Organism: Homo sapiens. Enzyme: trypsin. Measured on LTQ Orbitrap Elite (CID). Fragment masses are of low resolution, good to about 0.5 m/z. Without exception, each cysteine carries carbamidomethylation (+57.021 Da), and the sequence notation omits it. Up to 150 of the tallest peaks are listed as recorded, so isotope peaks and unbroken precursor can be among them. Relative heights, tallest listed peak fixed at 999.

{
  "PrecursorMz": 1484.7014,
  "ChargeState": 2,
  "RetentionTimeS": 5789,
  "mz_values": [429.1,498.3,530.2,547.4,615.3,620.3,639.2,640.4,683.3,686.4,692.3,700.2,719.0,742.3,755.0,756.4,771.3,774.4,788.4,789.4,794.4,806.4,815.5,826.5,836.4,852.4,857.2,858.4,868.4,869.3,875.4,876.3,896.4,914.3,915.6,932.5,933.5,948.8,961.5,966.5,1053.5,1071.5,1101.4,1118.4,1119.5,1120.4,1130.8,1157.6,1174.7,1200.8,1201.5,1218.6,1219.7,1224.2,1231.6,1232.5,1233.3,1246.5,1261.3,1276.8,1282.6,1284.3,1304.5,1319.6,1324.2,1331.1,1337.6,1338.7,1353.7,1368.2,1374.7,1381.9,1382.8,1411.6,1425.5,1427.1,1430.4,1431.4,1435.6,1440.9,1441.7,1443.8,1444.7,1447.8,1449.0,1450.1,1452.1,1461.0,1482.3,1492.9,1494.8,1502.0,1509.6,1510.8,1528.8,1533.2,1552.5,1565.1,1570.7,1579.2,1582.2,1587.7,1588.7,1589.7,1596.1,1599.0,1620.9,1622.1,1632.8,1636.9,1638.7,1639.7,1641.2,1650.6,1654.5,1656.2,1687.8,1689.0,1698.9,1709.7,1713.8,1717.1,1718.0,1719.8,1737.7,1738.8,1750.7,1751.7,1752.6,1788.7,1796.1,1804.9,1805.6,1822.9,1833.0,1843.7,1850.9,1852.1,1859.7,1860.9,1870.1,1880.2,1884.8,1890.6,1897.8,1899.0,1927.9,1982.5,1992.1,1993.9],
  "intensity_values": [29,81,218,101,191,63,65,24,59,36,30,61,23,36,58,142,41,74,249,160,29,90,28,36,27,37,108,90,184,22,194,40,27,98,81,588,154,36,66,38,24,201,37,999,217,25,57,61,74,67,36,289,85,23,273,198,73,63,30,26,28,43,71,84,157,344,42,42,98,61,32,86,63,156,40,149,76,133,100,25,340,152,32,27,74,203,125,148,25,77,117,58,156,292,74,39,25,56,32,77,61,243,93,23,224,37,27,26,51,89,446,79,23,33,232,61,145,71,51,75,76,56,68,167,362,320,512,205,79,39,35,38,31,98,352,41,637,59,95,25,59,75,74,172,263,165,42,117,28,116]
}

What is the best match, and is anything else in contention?
FSSHVGGTLGQFYQEVLWGSPAASDDGR [secure]

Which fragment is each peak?
530.2 -> a5, 615.3 -> b6, 620.3 -> y6, 771.3 -> y8-NH3, 788.4 -> y8, 789.4 -> y8 iso1, 868.4 -> b9-H2O, 869.3 -> b9-H2O iso1, 875.4 -> y9, 876.3 -> y9 iso1, 914.3 -> y10-H2O, 932.5 -> y10, 933.5 -> y10 iso1, 1053.5 -> b11-H2O, 1071.5 -> b11, 1101.4 -> y11-NH3, 1118.4 -> y11, 1119.5 -> y11 iso1, 1201.5 -> b12-NH3, 1218.6 -> b12, 1219.7 -> b12 iso1, 1231.6 -> y12, 1232.5 -> y12 iso1, 1324.2 -> y25 2+, 1353.7 -> a13, 1509.6 -> b14, 1570.7 -> y15-NH3, 1587.7 -> y15, 1588.7 -> y15 iso1, 1638.7 -> b15, 1639.7 -> b15 iso1, 1719.8 -> b16-H2O, 1737.7 -> b16, 1738.8 -> b16 iso1, 1750.7 -> y16, 1751.7 -> y16 iso1, 1822.9 -> a17, 1833.0 -> b17-H2O, 1850.9 -> b17, 1852.1 -> b17 iso1, 1897.8 -> y17, 1899.0 -> y17 iso1

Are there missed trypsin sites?
No site was missed.

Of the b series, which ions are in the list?
b6, b11, b12, b14, b15, b16 and b17.

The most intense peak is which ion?
m/z 1118.4 = y11; the last 11 residues (WGSPAASDDGR), charge 1+.

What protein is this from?
Inter-alpha-trypsin inhibitor heavy chain H4 (ITIH4, Q14624), residues 867 to 894.